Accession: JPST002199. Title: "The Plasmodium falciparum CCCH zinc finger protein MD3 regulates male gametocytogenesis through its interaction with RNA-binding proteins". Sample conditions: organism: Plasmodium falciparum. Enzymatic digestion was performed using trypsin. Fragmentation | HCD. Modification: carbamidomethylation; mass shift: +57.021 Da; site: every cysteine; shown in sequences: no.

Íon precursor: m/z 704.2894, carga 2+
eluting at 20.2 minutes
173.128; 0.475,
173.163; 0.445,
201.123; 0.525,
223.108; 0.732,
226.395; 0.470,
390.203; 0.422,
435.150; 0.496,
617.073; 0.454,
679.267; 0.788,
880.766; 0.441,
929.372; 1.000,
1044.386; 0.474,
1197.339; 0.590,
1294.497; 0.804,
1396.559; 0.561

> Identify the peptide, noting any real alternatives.
ISYDSYCEQDK
P(correct): 99%

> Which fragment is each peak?
929.372 is y7+, 1294.497 is y10+, 679.267 is y5+, 201.123 is b2+, 173.128 is a2+, 1044.386 is y8+, 390.203 is y3+

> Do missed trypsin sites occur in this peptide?
The peptide contains none.

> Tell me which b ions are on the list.
b2.

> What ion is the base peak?
The peak at m/z 929.372 belongs to y7+, i.e. the last 7 residues (SYCEQDK), charge 1+.

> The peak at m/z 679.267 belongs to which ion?
m/z 679.267 = y5+; the last 5 residues (CEQDK), charge 1+.